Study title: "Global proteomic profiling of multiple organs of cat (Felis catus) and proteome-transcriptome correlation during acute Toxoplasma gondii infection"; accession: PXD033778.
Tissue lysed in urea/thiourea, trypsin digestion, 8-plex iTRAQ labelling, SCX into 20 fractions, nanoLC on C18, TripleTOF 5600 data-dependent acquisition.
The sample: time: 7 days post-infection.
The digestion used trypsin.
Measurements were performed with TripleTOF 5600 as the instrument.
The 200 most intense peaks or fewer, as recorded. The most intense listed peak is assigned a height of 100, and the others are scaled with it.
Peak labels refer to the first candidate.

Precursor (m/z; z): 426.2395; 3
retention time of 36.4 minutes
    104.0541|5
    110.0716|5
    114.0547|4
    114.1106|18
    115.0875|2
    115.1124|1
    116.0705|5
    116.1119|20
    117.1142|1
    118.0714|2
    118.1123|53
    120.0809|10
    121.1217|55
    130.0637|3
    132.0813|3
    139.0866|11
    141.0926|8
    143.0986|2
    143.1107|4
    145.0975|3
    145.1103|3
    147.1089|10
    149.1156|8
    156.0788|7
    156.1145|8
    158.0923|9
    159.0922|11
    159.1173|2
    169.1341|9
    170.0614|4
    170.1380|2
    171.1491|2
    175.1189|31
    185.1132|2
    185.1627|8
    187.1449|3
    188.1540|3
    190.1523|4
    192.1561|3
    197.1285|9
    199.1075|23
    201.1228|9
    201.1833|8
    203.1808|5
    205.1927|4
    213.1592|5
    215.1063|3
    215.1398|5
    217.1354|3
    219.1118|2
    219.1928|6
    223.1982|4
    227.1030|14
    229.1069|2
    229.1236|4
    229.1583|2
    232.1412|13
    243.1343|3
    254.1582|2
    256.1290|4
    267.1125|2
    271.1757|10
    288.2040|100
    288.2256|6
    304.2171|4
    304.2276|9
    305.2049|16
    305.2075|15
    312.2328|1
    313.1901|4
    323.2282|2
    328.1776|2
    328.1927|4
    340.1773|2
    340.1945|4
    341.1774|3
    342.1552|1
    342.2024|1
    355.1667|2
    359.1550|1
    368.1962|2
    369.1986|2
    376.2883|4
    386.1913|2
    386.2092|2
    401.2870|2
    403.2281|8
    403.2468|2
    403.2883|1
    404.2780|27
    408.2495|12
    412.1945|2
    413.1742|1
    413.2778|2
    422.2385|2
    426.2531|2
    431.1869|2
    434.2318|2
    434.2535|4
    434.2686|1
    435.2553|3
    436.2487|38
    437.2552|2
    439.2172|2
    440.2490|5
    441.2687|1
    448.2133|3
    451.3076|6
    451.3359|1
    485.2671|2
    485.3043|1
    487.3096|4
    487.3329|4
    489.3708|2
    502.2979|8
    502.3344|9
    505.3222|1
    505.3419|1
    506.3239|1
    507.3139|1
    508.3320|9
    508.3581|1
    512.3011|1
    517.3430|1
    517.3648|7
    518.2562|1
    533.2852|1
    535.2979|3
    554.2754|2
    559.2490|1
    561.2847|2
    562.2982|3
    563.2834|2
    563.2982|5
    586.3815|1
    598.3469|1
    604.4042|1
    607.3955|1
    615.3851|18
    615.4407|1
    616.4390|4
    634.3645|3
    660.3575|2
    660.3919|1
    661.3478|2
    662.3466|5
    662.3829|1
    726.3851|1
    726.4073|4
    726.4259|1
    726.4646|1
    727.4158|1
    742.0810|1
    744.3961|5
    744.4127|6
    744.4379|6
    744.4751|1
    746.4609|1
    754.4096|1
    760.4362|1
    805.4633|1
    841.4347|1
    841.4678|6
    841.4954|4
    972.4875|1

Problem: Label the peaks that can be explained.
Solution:
| m/z | ion |
|---|---|
| 175.1189 | y1 +R |
| 288.2040 | y2 +L |
| 403.2281 | y3 +D |
| 502.2979 | y4 +V |
| 615.3851 | y5 +L |
| 744.4127 | y6 +E |
| 841.4678 | y7 +P |
| 436.2487 | b1 +[+304.2054]-M |
| 662.3466 | b3 +PE |
| 158.0923 | y1-NH3 |
| 271.1757 | y2-NH3 |
| 386.2092 | y3-NH3 |
| 485.2671 | y4-NH3 |
| 243.1343 | y4-NH3++ |
| 598.3469 | y5-NH3 |
| 726.4073 | y6-H2O |
| 408.2495 | a1 |
| 634.3645 | a3 |
| 342.2024 | int. ELV |
| 441.2687 | int. LVDL |
| 104.0541 | immonium M |
| 114.1106 | reporter ion |
| 115.1124 | reporter ion |
| 116.1119 | reporter ion |
| 117.1142 | reporter ion |
| 118.1123 | reporter ion |
| 121.1217 | reporter ion |
| 437.2552 | b1 iso1 |
| 727.4158 | y6-H2O iso1 |

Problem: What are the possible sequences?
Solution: [+304.2054]-MPELVDLR 99%

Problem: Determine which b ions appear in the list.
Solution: b1 and b3.

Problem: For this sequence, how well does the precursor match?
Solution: The error is -15.4 ppm, given a calculated m/z of 426.2461.

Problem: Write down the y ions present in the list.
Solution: y1, y2, y3, y4, y5, y6 and y7.